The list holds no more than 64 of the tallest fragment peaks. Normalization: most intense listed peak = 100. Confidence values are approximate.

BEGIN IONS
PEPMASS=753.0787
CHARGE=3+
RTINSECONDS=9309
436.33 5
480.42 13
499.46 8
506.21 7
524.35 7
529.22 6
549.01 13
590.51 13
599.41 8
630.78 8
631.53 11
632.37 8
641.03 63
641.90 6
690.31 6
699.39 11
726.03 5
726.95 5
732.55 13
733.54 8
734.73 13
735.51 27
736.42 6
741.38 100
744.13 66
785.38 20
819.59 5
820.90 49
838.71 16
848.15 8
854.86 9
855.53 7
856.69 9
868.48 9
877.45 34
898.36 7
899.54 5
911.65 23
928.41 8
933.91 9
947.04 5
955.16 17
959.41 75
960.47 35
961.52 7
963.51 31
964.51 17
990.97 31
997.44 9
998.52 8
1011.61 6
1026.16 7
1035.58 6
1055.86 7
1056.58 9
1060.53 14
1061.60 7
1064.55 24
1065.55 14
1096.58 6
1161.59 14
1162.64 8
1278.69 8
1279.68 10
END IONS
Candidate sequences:
- GIGNGFPLAAVVTTPEIALSMAK: strong, 90%
Mass error: -2.0 ppm
Matched intensity: 37%
Peaks accounted for:
436.33 y4+
959.41 y9+
480.42 y9++
1060.53 y10+
1161.59 y11+
630.78 y12++
856.69 y17++
898.36 b10+
997.44 b11+
499.46 b11++
1096.58 b12+
599.41 b13++
819.59 b17++
854.86 b18++
911.65 b19++
955.16 b20++
529.22 b6-NH3+
590.51 b13-H2O++
641.03 b14-H2O++
1011.61 b21-H2O++
549.01 b12++ or y5+
960.47 y9+ M+1
1061.60 y10+ M+1
1162.64 y11+ M+1

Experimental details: The sample was sourced from Magallana gigas. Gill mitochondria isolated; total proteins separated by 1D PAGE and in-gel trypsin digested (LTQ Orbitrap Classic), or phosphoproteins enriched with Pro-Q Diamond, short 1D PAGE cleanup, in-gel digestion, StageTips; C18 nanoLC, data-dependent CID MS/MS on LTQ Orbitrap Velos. The sample: material: gill mitochondria; extract: phosphoprotein-enriched mitochondrial proteins. Cleavage enzyme: trypsin. MS/MS fragmentation: CID. Expect fragment mass errors of up to 0.5 m/z.